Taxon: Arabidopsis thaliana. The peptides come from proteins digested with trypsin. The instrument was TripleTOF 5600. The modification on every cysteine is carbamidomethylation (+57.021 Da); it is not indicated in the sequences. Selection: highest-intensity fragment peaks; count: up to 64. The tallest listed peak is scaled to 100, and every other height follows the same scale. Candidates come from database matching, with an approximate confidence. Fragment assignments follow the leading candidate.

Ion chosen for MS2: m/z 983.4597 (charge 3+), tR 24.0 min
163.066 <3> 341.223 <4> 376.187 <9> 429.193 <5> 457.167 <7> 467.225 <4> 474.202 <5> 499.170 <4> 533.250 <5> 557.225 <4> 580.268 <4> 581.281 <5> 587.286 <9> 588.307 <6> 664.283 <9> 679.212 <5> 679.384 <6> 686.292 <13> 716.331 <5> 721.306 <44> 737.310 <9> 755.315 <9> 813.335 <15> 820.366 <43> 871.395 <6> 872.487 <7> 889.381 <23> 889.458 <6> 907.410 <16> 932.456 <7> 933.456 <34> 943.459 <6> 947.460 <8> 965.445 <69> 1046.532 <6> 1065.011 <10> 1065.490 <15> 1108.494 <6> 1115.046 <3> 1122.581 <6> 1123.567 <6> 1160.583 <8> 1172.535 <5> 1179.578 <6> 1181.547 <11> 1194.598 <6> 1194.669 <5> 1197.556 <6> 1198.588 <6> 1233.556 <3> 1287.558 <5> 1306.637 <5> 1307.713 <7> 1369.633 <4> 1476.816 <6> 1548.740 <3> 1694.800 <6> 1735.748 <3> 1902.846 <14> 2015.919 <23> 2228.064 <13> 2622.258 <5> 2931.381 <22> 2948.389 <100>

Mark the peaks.
376.19 (y4), 664.28 (y6), 721.31 (y7), 820.37 (y8), 933.46 (y9), 467.23 (y9 2+), 1046.53 (y10), 1160.58 (y11), 1694.80 (y16), 1181.55 (y22 2+), 2622.26 (y24), 474.20 (b4), 587.29 (b5), 716.33 (b6), 943.46 (b8), 1902.85 (b17), 2015.92 (b18), 1065.01 (b19 2+), 2228.06 (b20), 907.41 (y17-H2O 2+), 1108.49 (y21-NH3 2+), 1172.54 (y22-H2O 2+), 457.17 (b4-NH3)

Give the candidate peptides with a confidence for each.
- NPDFLEQVSSHFGQSDNIIVGCQSGGR - 99%

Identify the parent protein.
Thiosulfate sulfurtransferase 16, chloroplastic (STR16, Q39129), residues 59 to 85 (other genes whose proteins hold it: 1).

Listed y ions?
y4, y6, y7, y8, y9, y10, y11, y16, y22 and y24.

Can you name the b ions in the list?
b4, b5, b6, b8, b17, b18, b19 and b20.